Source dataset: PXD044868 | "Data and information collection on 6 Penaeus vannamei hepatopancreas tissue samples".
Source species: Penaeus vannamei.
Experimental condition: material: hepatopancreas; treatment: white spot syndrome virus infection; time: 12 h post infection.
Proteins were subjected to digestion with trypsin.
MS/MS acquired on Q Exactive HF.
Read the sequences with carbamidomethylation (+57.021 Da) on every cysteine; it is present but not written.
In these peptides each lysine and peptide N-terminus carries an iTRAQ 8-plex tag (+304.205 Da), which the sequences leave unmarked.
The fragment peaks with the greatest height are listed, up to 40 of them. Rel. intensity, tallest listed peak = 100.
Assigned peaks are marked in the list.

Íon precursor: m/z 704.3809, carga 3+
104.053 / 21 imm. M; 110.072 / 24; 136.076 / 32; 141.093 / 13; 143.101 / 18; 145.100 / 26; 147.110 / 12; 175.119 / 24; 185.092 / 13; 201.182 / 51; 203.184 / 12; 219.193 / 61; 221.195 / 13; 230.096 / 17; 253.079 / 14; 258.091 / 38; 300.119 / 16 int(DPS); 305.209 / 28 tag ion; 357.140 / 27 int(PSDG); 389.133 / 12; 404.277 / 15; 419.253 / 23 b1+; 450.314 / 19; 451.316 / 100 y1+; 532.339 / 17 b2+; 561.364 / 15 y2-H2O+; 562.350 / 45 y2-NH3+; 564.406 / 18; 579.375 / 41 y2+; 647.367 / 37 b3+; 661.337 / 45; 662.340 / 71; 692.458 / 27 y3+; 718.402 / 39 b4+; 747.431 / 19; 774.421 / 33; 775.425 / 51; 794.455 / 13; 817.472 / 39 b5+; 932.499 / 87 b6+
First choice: NIDAVDPSDGMIQK
How sure: near certain
PTMs: only the fixed ones | Molecular formula: C76[13C]14H151N23[15N]2O30S | Monoisotopic mass: 2110.1190 Da | Explained intensity: 46% | Protein: Methyltransferase domain-containing protein (C7M84_010134, A0A3R7M4C5) | Position in protein: 117-130 | Protein's organism: Penaeus vannamei